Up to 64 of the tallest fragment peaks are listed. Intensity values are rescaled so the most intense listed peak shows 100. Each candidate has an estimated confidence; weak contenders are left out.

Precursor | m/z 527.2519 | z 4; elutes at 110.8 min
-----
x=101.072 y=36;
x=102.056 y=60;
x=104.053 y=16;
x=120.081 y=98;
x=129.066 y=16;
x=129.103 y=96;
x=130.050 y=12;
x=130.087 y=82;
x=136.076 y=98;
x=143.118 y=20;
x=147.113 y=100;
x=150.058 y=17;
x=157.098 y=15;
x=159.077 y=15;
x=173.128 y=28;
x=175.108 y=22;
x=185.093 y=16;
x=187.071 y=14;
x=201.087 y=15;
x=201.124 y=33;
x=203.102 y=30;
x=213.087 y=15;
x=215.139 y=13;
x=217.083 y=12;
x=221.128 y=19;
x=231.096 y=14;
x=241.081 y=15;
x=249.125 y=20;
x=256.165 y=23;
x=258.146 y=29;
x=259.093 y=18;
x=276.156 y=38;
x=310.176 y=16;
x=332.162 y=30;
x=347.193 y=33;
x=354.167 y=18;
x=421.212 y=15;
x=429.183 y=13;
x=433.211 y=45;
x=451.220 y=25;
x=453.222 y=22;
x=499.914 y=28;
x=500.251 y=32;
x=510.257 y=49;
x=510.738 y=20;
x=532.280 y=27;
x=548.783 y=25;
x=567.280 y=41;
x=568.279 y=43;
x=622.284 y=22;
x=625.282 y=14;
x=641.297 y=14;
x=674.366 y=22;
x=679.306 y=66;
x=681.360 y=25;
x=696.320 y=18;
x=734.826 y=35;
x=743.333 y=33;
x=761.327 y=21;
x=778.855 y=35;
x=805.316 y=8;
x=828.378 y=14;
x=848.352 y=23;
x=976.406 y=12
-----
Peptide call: TTFTVAQNERFDADYAEK (99%)
Formula: C92H136N24O33 | Bond coverage: 12 of 17
Peak annotations: Imm-Q at 101.072 | Imm-E at 102.056 | Imm-F at 120.081 | y1-H2O at 129.103 | y1-NH3 at 130.087 | Imm-Y at 136.076 | y1 at 147.113 | int DA-CO at 159.077 | int TV-CO at 173.128 | a2 at 175.108 | b2-H2O at 185.093 | int DA at 187.071 | int AE at 201.087 | int TV at 201.124 | b2 at 203.102 | int TF-CO at 221.128 | int TF at 249.125 | y2-H2O at 258.146 | y2 at 276.156 | b3-H2O at 332.162 | y3 at 347.193 | b4-H2O at 433.211 | b4 at 451.220 | y4 at 510.257 | b5-H2O at 532.280 | y10^2 at 622.284 | y5 at 625.282 | y11^2 at 679.306 | y6 at 696.320 | y12-NH3^2 at 734.826 | y12^2 at 743.333 | y13^2 at 778.855

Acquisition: The biological material was derived from Homo sapiens. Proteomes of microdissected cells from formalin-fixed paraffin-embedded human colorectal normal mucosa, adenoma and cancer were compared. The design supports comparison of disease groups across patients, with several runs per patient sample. Sample details: material: colorectal tissue, microdissected cells (FFPE); clinical group: adenoma. The protease here was trypsin. Fragmentation: HCD.